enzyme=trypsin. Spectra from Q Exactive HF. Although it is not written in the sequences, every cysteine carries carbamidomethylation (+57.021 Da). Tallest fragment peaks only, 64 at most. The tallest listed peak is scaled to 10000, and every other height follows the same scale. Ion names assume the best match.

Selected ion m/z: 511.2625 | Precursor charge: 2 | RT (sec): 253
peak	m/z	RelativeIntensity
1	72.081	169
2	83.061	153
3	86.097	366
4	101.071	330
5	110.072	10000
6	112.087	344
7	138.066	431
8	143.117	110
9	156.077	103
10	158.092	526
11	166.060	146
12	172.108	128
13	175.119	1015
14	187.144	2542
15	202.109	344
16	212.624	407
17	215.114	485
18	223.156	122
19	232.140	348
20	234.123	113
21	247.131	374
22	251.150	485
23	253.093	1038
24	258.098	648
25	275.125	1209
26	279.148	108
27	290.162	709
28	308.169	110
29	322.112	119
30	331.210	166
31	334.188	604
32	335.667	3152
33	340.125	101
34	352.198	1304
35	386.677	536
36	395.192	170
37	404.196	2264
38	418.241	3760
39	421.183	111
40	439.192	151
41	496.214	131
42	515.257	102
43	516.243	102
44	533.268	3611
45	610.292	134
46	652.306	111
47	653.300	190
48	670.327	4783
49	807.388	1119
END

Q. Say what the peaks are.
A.
175.119 → y1 +R
232.140 → y2 +G
331.210 → y3 +V
418.241 → y4 +S
533.268 → y5 +D
670.327 → y6 +H
335.667 → y6^2+
807.388 → y7 +H
404.196 → y7^2+
352.198 → b3 +TLH
158.092 → y1-NH3
215.114 → y2-NH3
515.257 → y5-H2O
516.243 → y5-NH3
653.300 → y6-NH3
395.192 → y7-H2O^2+
334.188 → b3-H2O
187.144 → a2
223.156 → internal LH-CO
247.131 → internal HH-CO
251.150 → internal LH
253.093 → internal HD
275.125 → internal HH
322.112 → internal HDS-H2O
340.125 → internal HDS
439.192 → internal HDSV
72.081 → Imm-V
86.097 → Imm-L/I
110.072 → Imm-H
112.087 → Imm-R-NH3

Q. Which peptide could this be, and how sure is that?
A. TLHHDSVGR - 99%